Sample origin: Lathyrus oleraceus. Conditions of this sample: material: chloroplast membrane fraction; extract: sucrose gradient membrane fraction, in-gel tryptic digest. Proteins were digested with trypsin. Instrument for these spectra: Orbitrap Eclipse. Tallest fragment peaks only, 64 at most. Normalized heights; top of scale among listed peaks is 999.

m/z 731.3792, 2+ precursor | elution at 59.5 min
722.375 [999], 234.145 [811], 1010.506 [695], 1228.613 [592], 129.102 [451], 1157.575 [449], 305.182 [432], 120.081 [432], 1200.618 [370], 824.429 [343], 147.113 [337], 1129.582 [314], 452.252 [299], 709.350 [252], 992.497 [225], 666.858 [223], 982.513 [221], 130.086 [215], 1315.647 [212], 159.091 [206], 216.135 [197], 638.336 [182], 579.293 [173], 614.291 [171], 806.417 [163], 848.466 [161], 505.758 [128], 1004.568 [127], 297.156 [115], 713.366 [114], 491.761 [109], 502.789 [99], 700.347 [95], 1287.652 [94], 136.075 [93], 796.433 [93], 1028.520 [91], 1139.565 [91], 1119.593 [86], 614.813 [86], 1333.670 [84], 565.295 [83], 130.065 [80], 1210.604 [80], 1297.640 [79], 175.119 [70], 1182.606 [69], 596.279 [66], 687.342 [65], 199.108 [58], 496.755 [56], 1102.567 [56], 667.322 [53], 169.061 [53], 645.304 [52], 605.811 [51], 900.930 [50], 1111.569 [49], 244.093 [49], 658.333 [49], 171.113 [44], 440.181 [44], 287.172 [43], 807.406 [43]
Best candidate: Q[Deamidated]GGVDRPLWFASK
Posterior probability: 0.99
Formula: C67H100N18O19 | Calculated monoisotopic mass: 1460.7412 Da | Precursor error: +1.8 ppm | Intensity explained: 86% | Bonds covered: 10 of 12 | Residues the ladder does not order: P7-L8
What each peak is:
ion	m/z
y1	147.113
y2	234.145
y3	305.182
y4	452.252
y5	638.336
y7	848.466
y8	1004.568
y8++	502.789
y9	1119.593
y12++	666.858
b3	244.093
b6	614.291
b8	824.429
b9	1010.506
b9++	505.758
b10	1157.575
b10++	579.293
b11	1228.613
b11++	614.813
b12	1315.647
b12++	658.333
y1-H2O	129.102
y1-NH3	130.086
y2-H2O	216.135
y3-H2O	287.172
y9-NH3	1102.567
b2-H2O	169.061
b5-H2O	440.181
b6-H2O	596.279
b8-H2O	806.417
b8-NH3	807.406
b9-H2O	992.497
b9-H2O++	496.755
b10-H2O	1139.565
b11-H2O	1210.604
b11-H2O++	605.811
b12-H2O	1297.640
a8	796.433
a9	982.513
a10	1129.582
a11	1200.618
a12	1287.652
precursor-H2O++	722.375
imm(F)	120.081
imm(W)	159.091